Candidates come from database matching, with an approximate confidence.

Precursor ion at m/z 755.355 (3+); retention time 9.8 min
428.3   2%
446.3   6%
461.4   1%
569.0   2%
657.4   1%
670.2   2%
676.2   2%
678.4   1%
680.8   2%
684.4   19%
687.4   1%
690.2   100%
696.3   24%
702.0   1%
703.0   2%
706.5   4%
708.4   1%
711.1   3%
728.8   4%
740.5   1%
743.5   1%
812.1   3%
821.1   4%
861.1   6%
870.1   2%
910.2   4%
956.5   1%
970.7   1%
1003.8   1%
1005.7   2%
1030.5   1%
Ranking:
  [+304.2071]-RPES[+79.9663]RGS[+79.9663]GVNAAGDGTIR, 0.90
Modified residues: a TMTpro tag on the N-terminus, phosphorylation on S4 and phosphorylation on S7
Theoretical neutral mass: 2263.0432 Da
Explained intensity: 21%
Backbone bonds with an ion: 2 of 17
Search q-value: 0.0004
Species: Mus musculus
Observed mass: 2263.043 Da
Ions assigned: 446.3 -> y4, 696.3 -> b9++, 910.2 -> b14++, 569.0 -> b7-H3PO4++, 861.1 -> b14-H3PO4++

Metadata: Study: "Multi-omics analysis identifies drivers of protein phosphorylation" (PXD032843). The origin of the sample is Mus musculus. Experimental condition: strain: Collaborative Cross strains (mixed in multiplex); material: kidney; treatment: fasted 6 hours; extract: Fe-NTA phosphopeptide enrichment; multiplexed samples: male and female mice of 58 Collaborative Cross strains plus pooled reference. The digestion used trypsin. Tandem mass spectra were obtained by CID. Expect fragment mass errors of up to 0.5 m/z.